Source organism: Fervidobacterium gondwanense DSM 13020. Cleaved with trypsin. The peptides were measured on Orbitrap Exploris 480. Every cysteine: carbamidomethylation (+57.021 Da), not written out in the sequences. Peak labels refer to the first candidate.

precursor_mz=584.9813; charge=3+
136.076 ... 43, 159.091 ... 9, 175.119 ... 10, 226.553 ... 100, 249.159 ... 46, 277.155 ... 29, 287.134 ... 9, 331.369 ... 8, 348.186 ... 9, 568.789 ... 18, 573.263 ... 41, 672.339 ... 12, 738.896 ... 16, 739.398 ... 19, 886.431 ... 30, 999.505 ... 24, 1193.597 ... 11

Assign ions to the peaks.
{"175.119": "y1 +R", "573.263": "y5", "287.134": "y5^2", "672.339": "y6 +V", "886.431": "y8 +DV", "999.505": "y9 +L", "568.789": "y10^2 +H", "1193.597": "y11 +G", "738.896": "y14^2 +AVL", "277.155": "b2 +LY", "348.186": "b3 +A", "249.159": "a2", "136.076": "imm. Y", "739.398": "y14^2 iso1"}

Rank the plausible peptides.
#1 LYAVLGHLDVVPEGDR (0.99)

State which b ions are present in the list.
b2 and b3.

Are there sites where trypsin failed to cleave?
Zero missed sites.

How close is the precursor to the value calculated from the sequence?
Using the theoretical m/z of 584.9808, one obtains an error of +0.8 ppm.

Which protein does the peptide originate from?
Succinyl-diaminopimelate desuccinylase (SAMN02745226_01024, A0A1M7SL52), residues 81 to 96.